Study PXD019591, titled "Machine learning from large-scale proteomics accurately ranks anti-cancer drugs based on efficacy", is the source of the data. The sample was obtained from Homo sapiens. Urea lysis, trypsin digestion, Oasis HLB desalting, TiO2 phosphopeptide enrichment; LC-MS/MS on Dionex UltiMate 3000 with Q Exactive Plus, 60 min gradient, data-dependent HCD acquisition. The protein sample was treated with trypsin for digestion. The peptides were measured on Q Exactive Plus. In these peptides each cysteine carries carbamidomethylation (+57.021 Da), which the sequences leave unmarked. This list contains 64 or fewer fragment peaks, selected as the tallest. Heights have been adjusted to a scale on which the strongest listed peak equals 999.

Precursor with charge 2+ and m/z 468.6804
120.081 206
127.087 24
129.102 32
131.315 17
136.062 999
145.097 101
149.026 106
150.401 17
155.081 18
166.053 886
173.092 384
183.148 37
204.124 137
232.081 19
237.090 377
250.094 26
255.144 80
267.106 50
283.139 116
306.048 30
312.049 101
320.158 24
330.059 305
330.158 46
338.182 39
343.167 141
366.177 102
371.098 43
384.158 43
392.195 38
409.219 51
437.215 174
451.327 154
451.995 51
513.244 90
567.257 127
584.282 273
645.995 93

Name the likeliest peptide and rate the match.
ATS(+79.97)NVFAM(+15.99)
Confidence: strong
Could also be: AT(+79.97)SNVFAM(+15.99) [very weak]
Localization is not certain.

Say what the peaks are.
m/z 120.081: immonium F
m/z 145.097: a2
m/z 155.081: b2-H2O
m/z 166.053: y1
m/z 173.092: b2
m/z 237.090: y2
m/z 320.158: y3-CH4SO
m/z 384.158: y3

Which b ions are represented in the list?
b2.

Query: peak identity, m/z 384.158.
The peak at m/z 384.158 comes from y3, that is, the last 3 residues (FAM), charge 1+.